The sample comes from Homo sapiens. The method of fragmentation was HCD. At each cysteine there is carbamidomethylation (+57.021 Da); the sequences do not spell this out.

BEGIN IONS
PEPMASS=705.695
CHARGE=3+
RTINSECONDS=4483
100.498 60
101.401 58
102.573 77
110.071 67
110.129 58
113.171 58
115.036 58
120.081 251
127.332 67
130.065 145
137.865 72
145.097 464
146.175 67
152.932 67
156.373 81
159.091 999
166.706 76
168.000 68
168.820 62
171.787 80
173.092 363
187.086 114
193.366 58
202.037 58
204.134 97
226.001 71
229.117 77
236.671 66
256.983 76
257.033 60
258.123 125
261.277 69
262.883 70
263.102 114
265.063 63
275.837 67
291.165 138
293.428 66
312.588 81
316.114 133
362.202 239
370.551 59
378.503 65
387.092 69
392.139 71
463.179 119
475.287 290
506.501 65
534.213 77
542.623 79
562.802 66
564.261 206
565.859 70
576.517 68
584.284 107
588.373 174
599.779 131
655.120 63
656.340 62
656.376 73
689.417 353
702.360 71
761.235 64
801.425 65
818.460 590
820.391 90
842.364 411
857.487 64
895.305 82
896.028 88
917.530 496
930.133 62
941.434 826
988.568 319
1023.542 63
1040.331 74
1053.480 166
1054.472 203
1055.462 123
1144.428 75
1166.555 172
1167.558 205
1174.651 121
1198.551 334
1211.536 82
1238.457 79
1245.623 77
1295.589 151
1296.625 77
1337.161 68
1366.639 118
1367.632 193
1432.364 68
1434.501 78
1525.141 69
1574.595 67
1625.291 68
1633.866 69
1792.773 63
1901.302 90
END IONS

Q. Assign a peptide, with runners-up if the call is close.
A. FEHVEEAVWAVETLIASGK, 99%

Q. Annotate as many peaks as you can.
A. [(204.134, "y2 +GK"), (291.165, "y3 +S"), (362.202, "y4 +A"), (475.287, "y5 +I"), (588.373, "y6 +L"), (689.417, "y7 +T"), (818.460, "y8 +E"), (917.530, "y9 +V"), (988.568, "y10 +A"), (1174.651, "y11 +W"), (842.364, "b7"), (941.434, "b8 +V"), (564.261, "b9++ +W"), (1198.551, "b10 +A"), (599.779, "b10++"), (173.092, "y4-NH3++"), (801.425, "y8-NH3"), (229.117, "internal-VE"), (258.123, "internal-WA"), (110.071, "immonium H"), (120.081, "immonium F"), (159.091, "immonium W")]

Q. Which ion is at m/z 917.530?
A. The peak at m/z 917.530 is assigned to y9, which represents the last 9 residues (VETLIASGK), charge 1+.

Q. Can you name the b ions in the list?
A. b7, b8, b9 and b10.

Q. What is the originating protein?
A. Betaine--homocysteine S-methyltransferase 1 (BHMT, Q93088), residues 161 to 179.